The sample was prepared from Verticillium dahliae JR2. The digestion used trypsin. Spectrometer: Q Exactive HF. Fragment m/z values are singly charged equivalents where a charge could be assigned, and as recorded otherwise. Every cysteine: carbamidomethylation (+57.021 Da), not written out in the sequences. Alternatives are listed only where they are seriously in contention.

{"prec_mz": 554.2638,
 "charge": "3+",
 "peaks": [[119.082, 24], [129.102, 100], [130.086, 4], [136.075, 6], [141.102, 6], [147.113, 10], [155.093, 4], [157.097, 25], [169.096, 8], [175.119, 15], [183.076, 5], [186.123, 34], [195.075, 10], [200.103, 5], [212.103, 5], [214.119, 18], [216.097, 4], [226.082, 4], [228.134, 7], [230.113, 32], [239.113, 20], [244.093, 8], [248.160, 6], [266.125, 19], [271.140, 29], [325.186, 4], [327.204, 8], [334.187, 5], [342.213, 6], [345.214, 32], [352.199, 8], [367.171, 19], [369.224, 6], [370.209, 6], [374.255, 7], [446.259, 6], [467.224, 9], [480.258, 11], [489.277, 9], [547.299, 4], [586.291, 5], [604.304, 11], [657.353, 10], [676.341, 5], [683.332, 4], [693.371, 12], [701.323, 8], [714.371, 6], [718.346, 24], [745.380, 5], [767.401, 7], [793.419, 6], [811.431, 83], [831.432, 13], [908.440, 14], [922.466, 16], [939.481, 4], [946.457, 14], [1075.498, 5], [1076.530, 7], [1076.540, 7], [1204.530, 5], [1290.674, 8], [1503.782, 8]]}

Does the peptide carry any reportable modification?
None.

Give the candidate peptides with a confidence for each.
TQLNEEDLNDDAKR
Estimated probability: 0.99

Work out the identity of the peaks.
175.119 (y1) | 212.103 (b2-H2O) | 230.113 (b2) | 325.186 (b3-H2O) | 489.277 (y4) | 604.304 (y5) | 701.323 (y6-NH3) | 718.346 (y6) | 831.432 (y7) | 946.457 (y8) | 1075.498 (y9)